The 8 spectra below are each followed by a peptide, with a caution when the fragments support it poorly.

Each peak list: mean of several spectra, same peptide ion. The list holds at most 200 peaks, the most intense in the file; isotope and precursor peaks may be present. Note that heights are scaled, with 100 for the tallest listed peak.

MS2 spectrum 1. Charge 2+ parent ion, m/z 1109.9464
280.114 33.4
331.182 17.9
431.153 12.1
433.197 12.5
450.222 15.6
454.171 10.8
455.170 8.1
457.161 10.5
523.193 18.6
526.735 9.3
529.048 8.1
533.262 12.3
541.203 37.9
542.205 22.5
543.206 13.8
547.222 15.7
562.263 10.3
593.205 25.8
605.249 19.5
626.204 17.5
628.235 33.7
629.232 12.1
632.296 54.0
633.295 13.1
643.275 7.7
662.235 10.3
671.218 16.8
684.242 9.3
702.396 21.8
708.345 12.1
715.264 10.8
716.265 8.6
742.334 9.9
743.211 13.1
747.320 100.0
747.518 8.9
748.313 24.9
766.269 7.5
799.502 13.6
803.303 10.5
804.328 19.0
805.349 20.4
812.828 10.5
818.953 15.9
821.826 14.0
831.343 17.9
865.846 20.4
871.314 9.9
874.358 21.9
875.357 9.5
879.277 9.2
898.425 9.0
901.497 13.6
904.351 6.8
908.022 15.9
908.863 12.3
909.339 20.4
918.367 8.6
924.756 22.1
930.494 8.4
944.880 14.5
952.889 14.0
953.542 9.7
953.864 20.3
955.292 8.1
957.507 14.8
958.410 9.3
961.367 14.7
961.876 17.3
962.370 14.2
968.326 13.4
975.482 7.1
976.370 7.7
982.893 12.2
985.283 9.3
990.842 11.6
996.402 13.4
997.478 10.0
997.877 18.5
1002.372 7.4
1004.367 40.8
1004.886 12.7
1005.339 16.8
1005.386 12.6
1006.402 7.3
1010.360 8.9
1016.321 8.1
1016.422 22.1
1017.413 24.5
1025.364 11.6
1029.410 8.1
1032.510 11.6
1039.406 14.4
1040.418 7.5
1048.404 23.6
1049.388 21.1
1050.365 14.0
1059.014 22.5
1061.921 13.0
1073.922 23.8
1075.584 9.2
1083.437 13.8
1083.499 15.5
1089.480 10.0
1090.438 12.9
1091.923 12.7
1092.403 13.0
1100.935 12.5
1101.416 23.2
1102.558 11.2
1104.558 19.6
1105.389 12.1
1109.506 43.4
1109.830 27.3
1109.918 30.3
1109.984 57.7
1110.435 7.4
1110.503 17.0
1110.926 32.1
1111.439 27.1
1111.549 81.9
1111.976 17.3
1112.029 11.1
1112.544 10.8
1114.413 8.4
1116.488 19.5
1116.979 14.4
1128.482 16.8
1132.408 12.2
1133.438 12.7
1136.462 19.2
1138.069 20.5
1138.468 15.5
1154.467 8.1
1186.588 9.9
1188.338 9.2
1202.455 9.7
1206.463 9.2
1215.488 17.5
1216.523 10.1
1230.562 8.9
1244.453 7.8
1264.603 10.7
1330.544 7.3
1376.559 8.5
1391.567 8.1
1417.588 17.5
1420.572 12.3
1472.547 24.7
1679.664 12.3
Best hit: FGIDQADGPDAQDSSSSSSSSSS
Estimated probability: 0.99
Backbone bonds with an ion: 13 of 22; Order not shown by the fragments: F1-D4, Q5-A6, G8-D10
Interpreted peaks: b7 (747.320) | b6 (632.296) | y11 (1004.367) | y6 (541.203) | y7 (628.235) | y3 (280.114) | parent^2+ (1109.918) | b7 13C (748.313) | y16 (1472.547) | b10 13C (1017.413) | parent-NH3^2+ (1101.416) | y6 13C (542.205) | b10 (1016.422) | y6-H2O (523.193) | b14 (1417.588) | y6 13C2 (543.206) | b6 13C (633.295) | y11 13C (1005.386) | b4 (433.197) | parent-H2O^2+ (1100.935) | y12 (1132.408) | y7 13C (629.232) | y5 (454.171) | y8 (715.264) | y10-H2O (871.314) | y8 13C (716.265) | y12-H2O (1114.413) | parent^2+ 13C (1110.435) | y11 13C2 (1006.402) | b13 (1330.544)

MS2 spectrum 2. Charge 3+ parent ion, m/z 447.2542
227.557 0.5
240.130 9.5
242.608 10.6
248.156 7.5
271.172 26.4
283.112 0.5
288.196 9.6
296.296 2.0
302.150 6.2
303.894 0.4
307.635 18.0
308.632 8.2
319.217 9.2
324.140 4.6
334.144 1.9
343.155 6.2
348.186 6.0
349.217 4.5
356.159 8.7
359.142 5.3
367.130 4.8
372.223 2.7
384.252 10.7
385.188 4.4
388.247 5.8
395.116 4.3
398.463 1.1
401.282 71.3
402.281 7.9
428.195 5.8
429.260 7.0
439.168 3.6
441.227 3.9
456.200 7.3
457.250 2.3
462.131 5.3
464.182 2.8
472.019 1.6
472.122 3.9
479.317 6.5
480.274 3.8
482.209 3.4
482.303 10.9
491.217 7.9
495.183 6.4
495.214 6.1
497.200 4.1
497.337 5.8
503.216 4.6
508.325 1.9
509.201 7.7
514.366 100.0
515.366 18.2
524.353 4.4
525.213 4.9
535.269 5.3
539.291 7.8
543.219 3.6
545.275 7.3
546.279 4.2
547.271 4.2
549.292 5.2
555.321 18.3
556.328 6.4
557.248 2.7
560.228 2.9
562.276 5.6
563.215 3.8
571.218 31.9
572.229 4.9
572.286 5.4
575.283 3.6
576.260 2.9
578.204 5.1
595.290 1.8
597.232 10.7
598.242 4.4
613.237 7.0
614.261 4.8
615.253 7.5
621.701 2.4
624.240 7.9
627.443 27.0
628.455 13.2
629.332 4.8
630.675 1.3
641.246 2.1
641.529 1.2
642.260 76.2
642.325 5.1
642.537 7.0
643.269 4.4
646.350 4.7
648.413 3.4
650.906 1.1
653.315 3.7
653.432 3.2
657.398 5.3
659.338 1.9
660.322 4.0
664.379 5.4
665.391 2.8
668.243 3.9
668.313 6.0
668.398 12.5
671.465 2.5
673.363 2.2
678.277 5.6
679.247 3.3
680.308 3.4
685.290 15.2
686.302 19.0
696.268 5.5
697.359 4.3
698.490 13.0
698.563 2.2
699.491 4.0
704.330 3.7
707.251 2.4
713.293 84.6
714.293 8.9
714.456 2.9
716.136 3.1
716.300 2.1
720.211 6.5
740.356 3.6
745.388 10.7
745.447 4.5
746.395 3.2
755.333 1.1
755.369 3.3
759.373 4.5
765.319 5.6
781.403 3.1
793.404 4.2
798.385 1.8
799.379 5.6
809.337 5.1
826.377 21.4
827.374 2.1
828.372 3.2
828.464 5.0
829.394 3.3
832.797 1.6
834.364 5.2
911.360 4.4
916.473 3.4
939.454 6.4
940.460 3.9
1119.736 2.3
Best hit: GFHNDAALLLLR
Estimated probability: 0.99
Backbone bonds with an ion: 7 of 11; Order not shown by the fragments: G1-N4, L11-R12
Interpreted peaks: y4 (514.366) | b7 (713.293) | b6 (642.260) | y3 (401.282) | b5 (571.218) | y5 (627.443) | y2-NH3 (271.172) | b8 (826.377) | y4 13C (515.366) | a7 (685.290) | y5 13C (628.455) | y6 (698.490) | y3-NH3 (384.252) | y2 (288.196) | b7 13C (714.293) | b6-H2O (624.240) | y3 13C (402.281) | b4 (456.200) | b9 (939.454) | a4 (428.195) | y4-NH3 (497.337) | b7-NH3 (696.268) | b8-NH3 (809.337) | b5 13C (572.229) | a6 (614.261) | int HND (367.130) | b3-H2O (324.140) | b6 13C (643.269) | y6 13C (699.491) | b9 13C (940.460) | b4-NH3 (439.168) | a5 (543.219) | b8 13C (827.374) | a8 (798.385)

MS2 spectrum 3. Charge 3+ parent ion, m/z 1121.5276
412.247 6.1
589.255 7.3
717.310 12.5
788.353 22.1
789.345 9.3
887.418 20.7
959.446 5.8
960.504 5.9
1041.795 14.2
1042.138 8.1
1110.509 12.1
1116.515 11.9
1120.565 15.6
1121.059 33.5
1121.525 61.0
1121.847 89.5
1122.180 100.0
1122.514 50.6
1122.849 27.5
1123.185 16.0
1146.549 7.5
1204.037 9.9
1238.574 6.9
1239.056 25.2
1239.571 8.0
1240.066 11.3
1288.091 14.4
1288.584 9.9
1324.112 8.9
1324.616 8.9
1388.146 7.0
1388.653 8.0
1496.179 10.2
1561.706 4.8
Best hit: GAIMDTQAVADAC[Carbamidomethyl]ATGHIAGYGGDVWHPQPAPK
Estimated probability: 0.60
Runners-up: other, probability 0.40
Interpreted peaks: parent^3+ 13C2 (1122.180) | parent^3+ 13C (1121.847) | parent^3+ (1121.525) | parent^3+ 13C3 (1122.514) | b8 (788.353) | b9 (887.418) | y25^2+ (1288.091) | b7 (717.310) | y25^2+ 13C (1288.584) | b8 13C (789.345) | b6 (589.255) | y24^2+ (1238.574) | y4 (412.247) | y8 (960.504) | y15-H2O (1561.706)

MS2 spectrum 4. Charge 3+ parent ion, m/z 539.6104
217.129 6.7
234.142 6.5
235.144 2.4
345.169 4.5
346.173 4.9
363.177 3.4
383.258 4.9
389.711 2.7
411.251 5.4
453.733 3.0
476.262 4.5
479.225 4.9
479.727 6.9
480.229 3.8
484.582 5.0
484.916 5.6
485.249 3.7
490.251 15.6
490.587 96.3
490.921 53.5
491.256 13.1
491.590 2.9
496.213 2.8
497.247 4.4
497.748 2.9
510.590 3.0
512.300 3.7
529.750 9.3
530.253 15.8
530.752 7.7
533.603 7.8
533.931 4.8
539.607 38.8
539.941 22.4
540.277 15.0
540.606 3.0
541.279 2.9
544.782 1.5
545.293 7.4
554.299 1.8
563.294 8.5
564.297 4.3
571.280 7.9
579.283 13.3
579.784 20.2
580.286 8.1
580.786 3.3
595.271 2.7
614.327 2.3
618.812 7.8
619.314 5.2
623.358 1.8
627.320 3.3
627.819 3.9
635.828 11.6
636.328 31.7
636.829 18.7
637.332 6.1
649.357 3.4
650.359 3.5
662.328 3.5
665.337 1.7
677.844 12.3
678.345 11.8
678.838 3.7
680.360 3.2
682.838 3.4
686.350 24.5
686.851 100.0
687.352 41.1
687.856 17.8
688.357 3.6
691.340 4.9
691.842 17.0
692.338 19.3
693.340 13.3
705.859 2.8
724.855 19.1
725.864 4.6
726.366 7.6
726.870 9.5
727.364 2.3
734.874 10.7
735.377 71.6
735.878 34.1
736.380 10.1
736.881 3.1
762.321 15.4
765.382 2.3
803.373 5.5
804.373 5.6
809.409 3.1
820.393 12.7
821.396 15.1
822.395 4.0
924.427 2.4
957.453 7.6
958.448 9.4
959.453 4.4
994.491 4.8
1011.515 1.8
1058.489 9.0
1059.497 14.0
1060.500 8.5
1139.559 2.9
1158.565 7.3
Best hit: FPTLVTHQ[Deamidated]ESLESK
Estimated probability: 0.99
Backbone bonds with an ion: 12 of 13; Order not shown by the fragments: S13-K14
Interpreted peaks: y12^2+ (686.851) | y13^3+ (490.587) | y13^2+ (735.377) | y13^3+ 13C (490.921) | y12^2+ 13C (687.352) | parent^3+ (539.607) | y13^2+ 13C (735.878) | y11^2+ (636.328) | parent^3+ 13C (539.941) | y10^2+ (579.784) | y6 (692.338) | y11^2+ 13C (636.829) | y12^2+ 13C2 (687.856) | y9^2+ (530.253) | y7 (821.396) | parent^3+ 13C2 (540.277) | y9 (1059.497) | y6 13C (693.340) | y13^3+ 13C2 (491.256) | y12-H2O^2+ (677.844) | y12-H2O^2+ 13C (678.345) | y13^2+ 13C2 (736.380) | y13-H2O^2+ 13C (726.870) | y8 (958.448) | y5 (563.294) | y9 13C (1060.500) | y10^2+ 13C (580.286) | b10^2+ (571.280) | parent-H2O^3+ (533.603) | b11-H2O^2+ (618.812) | y9^2+ 13C (530.752) | y13-H2O^2+ (726.366) | y5-H2O (545.293) | y10 (1158.565) | y8^2+ (479.727) | a2 (217.129) | y2 (234.142) | y11^2+ 13C2 (637.332) | y7-NH3 (804.373) | y7-H2O (803.373) | b11-H2O^2+ 13C (619.314) | b3 (346.173) | parent-H2O^3+ 13C (533.931) | y4 (476.262) | y8 13C (959.453) | y5 13C (564.297) | y7 13C (822.395) | b11^2+ (627.819) | y8^2+ 13C (480.229) | y12-H2O^2+ 13C2 (678.838) | int PTLVT (512.300) | y12^2+ 13C3 (688.357) | int PTLVTH (649.357) | y10^2+ 13C2 (580.786) | y11-H2O^2+ (627.320) | y13^2+ 13C3 (736.881) | parent^3+ 13C3 (540.606) | y13^3+ 13C3 (491.590) | b7-H2O^2+ (389.711) | y2 13C (235.144) | y13-H2O^2+ 13C2 (727.364)

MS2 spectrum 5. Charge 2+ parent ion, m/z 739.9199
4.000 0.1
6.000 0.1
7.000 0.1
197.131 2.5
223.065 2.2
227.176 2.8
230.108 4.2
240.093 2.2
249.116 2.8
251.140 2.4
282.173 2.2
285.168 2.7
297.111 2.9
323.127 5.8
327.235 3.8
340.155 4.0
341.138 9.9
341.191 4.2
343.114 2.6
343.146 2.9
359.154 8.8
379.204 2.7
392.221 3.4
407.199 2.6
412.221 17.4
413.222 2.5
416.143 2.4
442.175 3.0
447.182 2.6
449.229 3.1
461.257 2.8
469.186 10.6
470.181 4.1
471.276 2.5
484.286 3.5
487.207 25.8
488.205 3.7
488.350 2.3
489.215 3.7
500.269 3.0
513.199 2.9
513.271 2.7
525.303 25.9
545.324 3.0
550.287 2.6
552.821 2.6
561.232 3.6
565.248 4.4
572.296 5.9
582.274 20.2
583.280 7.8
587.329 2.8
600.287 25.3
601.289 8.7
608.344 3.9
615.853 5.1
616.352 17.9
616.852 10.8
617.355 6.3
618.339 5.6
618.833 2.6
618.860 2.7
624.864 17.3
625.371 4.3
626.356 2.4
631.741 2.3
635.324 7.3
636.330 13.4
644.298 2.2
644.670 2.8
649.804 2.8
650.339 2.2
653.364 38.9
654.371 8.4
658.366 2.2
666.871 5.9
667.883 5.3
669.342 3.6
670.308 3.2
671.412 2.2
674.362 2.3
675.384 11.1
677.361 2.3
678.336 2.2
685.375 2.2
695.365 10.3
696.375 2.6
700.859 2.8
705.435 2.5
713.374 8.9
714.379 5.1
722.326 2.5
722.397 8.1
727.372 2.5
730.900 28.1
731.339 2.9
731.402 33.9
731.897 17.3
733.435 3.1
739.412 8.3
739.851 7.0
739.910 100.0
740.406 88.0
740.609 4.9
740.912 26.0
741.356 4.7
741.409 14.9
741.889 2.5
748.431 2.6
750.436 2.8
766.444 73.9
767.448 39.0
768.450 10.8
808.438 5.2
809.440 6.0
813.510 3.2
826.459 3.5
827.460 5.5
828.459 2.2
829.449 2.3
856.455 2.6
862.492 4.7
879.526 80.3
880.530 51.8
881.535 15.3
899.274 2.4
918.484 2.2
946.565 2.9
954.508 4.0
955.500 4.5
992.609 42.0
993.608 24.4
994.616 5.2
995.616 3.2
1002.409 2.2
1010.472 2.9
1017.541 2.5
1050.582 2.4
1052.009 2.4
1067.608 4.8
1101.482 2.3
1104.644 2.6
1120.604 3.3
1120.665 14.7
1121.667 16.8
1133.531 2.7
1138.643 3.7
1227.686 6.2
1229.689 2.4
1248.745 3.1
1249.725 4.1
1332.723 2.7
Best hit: ETQQLLLQIAGHK
Estimated probability: 0.99
Backbone bonds with an ion: 11 of 12; Protein match: Phosphoenolpyruvate carboxylase 1 (PEP1, P04711); Protein positions: 866-878; Taxon: Zea mays; Order not shown by the fragments: G11-H12
Interpreted peaks: parent^2+ (739.910) | parent^2+ 13C (740.406) | y8 (879.526) | y7 (766.444) | y8 13C (880.530) | y9 (992.609) | y7 13C (767.448) | y6 (653.364) | parent-NH3^2+ (731.402) | parent-H2O^2+ (730.900) | parent^2+ 13C2 (740.912) | y5 (525.303) | b4 (487.207) | b5 (600.287) | y9 13C (993.608) | b5-H2O (582.274) | y11-NH3^2+ (616.352) | y4 (412.221) | y11^2+ (624.864) | parent-NH3^2+ 13C (731.897) | y10 13C (1121.667) | y8 13C2 (881.535) | parent^2+ 13C3 (741.409) | y10 (1120.665) | y6-NH3 (636.330) | y12^2+ (675.384) | y11-NH3^2+ 13C (616.852) | y7 13C2 (768.450) | b4-H2O (469.186) | b6-H2O (695.365) | b3-H2O (341.138) | b6 (713.374) | b3 (359.154) | b5 13C (601.289) | y6 13C (654.371) | b5-H2O 13C (583.280) | y11-NH3^2+ 13C2 (617.355) | b7-NH3 (809.440) | b12^2+ (666.871) | a5 (572.296) | b7-H2O (808.438) | y9 13C2 (994.616) | b6 13C (714.379) | b9 (1067.608) | y8-NH3 (862.492) | b8 13C (955.500) | y11^2+ 13C (625.371) | int TQ (230.108) | y3 (341.191) | b4-NH3 (470.181) | b8 (954.508) | b4 13C (488.205) | b10 (1138.643) | b7 (826.459) | b10-H2O (1120.604) | y9 13C3 (995.616) | y11 (1248.745) | int LL (227.176) | int IAGH (379.204) | b12 (1332.723) | b6-H2O 13C (696.375) | y4 13C (413.222) | b9-NH3 (1050.582) | b12-NH3^2+ (658.366) | a6 (685.375)

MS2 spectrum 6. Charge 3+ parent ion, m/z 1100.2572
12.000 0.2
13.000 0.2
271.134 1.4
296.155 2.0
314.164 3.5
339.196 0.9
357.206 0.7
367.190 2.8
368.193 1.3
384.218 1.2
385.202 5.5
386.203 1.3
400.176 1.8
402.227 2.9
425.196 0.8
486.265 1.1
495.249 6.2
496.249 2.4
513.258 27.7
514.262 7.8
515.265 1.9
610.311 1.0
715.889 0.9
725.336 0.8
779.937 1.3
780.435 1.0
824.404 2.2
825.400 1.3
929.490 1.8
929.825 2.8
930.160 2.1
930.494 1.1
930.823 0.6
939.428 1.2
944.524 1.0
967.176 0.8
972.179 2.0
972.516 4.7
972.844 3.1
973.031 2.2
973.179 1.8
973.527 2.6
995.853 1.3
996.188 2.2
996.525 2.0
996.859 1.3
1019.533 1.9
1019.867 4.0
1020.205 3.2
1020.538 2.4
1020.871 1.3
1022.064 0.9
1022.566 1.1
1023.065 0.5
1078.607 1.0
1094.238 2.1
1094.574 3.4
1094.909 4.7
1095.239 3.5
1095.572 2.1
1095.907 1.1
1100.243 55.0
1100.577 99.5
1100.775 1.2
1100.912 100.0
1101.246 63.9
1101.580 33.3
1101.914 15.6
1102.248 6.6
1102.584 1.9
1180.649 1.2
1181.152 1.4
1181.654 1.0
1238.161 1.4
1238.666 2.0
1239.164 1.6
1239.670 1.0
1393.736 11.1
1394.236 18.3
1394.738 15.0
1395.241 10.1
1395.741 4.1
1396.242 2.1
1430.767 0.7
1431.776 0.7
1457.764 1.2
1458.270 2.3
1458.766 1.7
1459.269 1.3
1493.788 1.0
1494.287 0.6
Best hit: ELAAQPDVDGFLVGGASLKPEFIDIINAATVK
Estimated probability: 0.90
Backbone bonds with an ion: 13 of 31; Protein match: Triosephosphate isomerase, cytosolic (P12863); Protein positions: 220-251; Taxon: Zea mays; Order not shown by the fragments: E1-L2, G10-F11, V13-L18, P20-I23, D24-K32
Interpreted peaks: parent^3+ 13C2 (1100.912) | parent^3+ 13C (1100.577) | parent^3+ 13C3 (1101.246) | parent^3+ (1100.243) | b5 (513.258) | y27^2+ 13C (1394.236) | y27^2+ 13C2 (1394.738) | y27^2+ (1393.736) | y27^2+ 13C3 (1395.241) | b5 13C (514.262) | b5-H2O (495.249) | b4 (385.202) | parent-H2O^3+ 13C2 (1094.909) | y30^3+ 13C (1019.867) | parent-H2O^3+ 13C3 (1095.239) | b3 (314.164) | parent-H2O^3+ 13C (1094.574) | y30^3+ 13C2 (1020.205) | b4-H2O (367.190) | b5-H2O 13C (496.249) | y30^3+ 13C3 (1020.538) | y28^2+ 13C (1458.270) | y29^3+ 13C (996.188) | b8 (824.404) | parent-H2O^3+ (1094.238) | y24^2+ 13C (1238.666) | y29^3+ 13C2 (996.525) | b3-H2O (296.155) | y30^3+ (1019.533) | b5 13C2 (515.265) | y28^2+ 13C2 (1458.766) | y24^2+ 13C2 (1239.164) | int AAQ (271.134) | y24^2+ (1238.161) | y23^2+ 13C (1181.152) | y29^3+ (995.853) | b4 13C (386.203) | y29^3+ 13C3 (996.859) | y14^2+ (779.937) | int AAQP (368.193) | y28^2+ 13C3 (1459.269) | b8 13C (825.400) | int LAAQ (384.218) | y28^2+ (1457.764) | b9 (939.428) | y23^2+ (1180.649) | y20^2+ 13C (1022.566) | y23^2+ 13C2 (1181.654) | y21^2+ (1078.607) | y9 (944.524) | y14^2+ 13C (780.435) | b6 (610.311) | y24^2+ 13C3 (1239.670) | y20^2+ (1022.064) | y13^2+ (715.889) | b7 (725.336) | a4 (357.206) | y13 (1430.767) | y13 13C (1431.776) | y20^2+ 13C2 (1023.065)

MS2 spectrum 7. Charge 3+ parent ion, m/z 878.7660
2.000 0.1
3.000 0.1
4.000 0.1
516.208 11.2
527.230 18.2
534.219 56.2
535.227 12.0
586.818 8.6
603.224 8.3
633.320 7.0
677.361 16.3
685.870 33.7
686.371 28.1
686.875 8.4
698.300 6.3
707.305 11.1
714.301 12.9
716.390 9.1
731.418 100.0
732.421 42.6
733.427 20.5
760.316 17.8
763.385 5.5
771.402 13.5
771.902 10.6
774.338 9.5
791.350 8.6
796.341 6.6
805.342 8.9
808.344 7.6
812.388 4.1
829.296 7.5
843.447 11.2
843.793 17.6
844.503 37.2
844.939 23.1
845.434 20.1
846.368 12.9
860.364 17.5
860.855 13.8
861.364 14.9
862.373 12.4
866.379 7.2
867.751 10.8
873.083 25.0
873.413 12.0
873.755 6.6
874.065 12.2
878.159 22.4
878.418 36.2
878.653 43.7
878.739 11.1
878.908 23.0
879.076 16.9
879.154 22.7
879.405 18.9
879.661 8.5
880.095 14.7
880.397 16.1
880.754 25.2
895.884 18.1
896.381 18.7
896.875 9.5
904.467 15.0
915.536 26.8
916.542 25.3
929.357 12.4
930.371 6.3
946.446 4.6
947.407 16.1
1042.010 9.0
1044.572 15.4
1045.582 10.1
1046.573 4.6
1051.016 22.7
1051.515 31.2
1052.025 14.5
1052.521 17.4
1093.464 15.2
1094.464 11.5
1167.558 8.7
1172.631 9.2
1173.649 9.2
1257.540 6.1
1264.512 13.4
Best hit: FGNSQPEWFGNPTQEALPSTVLSK
Estimated probability: 0.90
Backbone bonds with an ion: 10 of 23; Order not shown by the fragments: F1-Q5, P6-E7, G10-N11, P12-T13, P18-K24
Interpreted peaks: y7 (731.418) | b5 (534.219) | y7 13C (732.421) | y8 (844.503) | y13^2+ (685.870) | y19^2+ 13C (1051.515) | y13^2+ 13C (686.371) | y9 (915.536) | y9 13C (916.542) | parent-NH3^3+ (873.083) | y16^2+ (844.939) | y19^2+ (1051.016) | y7 13C2 (733.427) | y16^2+ 13C (845.434) | int PTQEA (527.230) | b7 (760.316) | y19^2+ 13C3 (1052.521) | y13-NH3^2+ (677.361) | y10 (1044.572) | b9 (1093.464) | y19^2+ 13C2 (1052.025) | y15^2+ (771.402) | b11 (1264.512) | b8-NH3 (929.357) | parent-NH3^3+ 13C (873.413) | b5 13C (535.227) | b9 13C (1094.464) | b5-H2O (516.208) | y15^2+ 13C (771.902) | y10 13C (1045.582) | y11 13C (1173.649) | y11 (1172.631) | y19-H2O^2+ (1042.010) | y11^2+ (586.818) | y13^2+ 13C2 (686.875) | parent-NH3^3+ 13C2 (873.755) | b8-NH3 13C (930.371) | y10 13C2 (1046.573)

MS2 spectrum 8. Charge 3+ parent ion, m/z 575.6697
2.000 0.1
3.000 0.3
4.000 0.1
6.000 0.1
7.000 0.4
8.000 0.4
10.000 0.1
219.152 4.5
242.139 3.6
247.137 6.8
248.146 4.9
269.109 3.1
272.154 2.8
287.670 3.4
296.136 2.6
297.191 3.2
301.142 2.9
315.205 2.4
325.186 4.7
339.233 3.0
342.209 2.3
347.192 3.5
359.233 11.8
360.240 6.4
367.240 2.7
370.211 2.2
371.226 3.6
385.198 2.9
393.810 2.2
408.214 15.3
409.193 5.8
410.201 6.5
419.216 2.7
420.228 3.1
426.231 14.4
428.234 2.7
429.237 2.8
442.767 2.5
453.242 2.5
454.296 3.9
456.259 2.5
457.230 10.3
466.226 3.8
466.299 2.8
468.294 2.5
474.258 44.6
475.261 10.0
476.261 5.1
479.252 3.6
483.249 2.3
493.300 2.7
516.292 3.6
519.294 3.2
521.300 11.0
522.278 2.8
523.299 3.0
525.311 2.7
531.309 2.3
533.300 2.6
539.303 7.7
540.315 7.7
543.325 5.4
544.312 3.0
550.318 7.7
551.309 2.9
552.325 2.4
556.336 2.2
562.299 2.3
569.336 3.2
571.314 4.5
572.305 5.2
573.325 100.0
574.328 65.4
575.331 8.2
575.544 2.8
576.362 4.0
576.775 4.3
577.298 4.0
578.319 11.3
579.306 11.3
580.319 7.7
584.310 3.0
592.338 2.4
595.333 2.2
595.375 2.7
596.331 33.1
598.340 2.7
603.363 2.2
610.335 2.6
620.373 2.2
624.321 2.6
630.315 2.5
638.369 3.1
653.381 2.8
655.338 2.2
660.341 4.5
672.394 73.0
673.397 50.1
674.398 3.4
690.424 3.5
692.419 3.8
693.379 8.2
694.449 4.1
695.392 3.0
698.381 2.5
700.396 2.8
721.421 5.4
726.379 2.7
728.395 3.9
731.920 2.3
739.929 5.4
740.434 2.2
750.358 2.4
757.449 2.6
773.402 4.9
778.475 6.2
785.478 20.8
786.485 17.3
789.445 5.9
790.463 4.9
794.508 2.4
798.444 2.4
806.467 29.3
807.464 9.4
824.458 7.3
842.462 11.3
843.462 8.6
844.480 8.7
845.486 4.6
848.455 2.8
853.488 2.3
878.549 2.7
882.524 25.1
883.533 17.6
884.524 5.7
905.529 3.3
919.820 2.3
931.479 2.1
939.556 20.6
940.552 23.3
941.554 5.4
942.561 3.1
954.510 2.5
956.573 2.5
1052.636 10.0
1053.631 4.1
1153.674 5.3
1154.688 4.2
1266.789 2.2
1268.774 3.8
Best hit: FVPN[Deamidated]ITIGPLVVDALR
Estimated probability: 0.99
Backbone bonds with an ion: 11 of 15; Order not shown by the fragments: P3-I5, A14-R16
Interpreted peaks: y5 (573.325) | y6 (672.394) | y5 13C (574.328) | y6 13C (673.397) | y4 (474.258) | y8 (882.524) | y9 13C (940.552) | y7 (785.478) | y9 (939.556) | y8 13C (883.533) | y7 13C (786.485) | y3 (359.233) | y4-NH3 (457.230) | y4 13C (475.261) | y10 (1052.636) | y5 13C2 (575.331) | b2 (247.137) | y3 13C (360.240) | y15^2+ (789.445) | y8 13C2 (884.524) | y14^2+ (739.929) | y9 13C2 (941.554) | y11 (1153.674) | b5 (572.305) | y4 13C2 (476.261) | a2 (219.152) | y11 13C (1154.688) | y10 13C (1053.631) | y6 13C2 (674.398) | y9 13C3 (942.561) | a5 (544.312) | int VVDA (385.198) | int TIG (272.154) | y4-H2O (456.259) | y3-NH3 (342.209) | b6-H2O (655.338) | y14^2+ 13C (740.434) | int PLVVDA (595.333)

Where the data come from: Sample organism: Zea mays. Which fragmentation method? CID.